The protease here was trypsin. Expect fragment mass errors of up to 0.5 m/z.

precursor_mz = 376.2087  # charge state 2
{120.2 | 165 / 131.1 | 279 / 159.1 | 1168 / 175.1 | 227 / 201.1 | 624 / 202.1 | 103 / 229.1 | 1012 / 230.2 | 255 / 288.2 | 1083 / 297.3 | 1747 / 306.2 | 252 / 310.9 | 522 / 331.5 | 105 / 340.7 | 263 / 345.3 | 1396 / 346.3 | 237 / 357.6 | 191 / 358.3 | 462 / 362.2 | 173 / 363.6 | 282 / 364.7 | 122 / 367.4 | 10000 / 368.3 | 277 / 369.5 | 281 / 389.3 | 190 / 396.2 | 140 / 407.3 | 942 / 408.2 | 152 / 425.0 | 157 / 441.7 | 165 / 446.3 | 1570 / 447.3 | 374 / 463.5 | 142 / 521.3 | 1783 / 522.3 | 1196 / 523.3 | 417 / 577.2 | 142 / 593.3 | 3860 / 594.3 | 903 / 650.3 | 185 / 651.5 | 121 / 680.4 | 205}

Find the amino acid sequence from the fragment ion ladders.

Neutral mass 750.403 Da (precursor m/z 376.2087, 2+).

y series, read from the C-terminus, beginning at water plus a proton (19.018):
y1 175.1: +156.1 = R
y3 345.3: +170.2 = possibly A + V, or G + L/I
y4 446.3: +101.0 = T
y5 593.3: +147.0 = F
y6 680.4: +87.1 = S
From: last y ion; to: whole peptide (MH+); difference: 71.0 = A

b ladder, starting at 1.007 for a proton, read from the N-terminus:
b2 159.1: +158.1 = possibly A + S, or G + T
b3 306.2: +147.1 = F
b4 407.3: +101.1 = T
Between the last b ion and the whole peptide (MH+ - H2O): 326.1 = perhaps Y + Y

Sequence with mass gaps: ASFT<gap 170.2>R.

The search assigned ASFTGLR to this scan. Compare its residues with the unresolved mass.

The gap of 170.2 is GL, calculated 170.106.
Its calculated mass is 750.402 Da, and the precursor gives 750.403.

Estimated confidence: firm, 99%
Peaks accounted for: 120.2 [imm. F], 131.1 [a2], 159.1 [b2], 175.1 [y1], 288.2 [y2 or b3-H2O], 297.3 [y5(2+)], 306.2 [b3], 340.7 [y6(2+)], 345.3 [y3], 367.4 [prec-H2O(2+)], 407.3 [b4], 408.2 [b4 iso1], 446.3 [y4], 447.3 [y4 iso1], 593.3 [y5], 594.3 [y5 iso1], 680.4 [y6]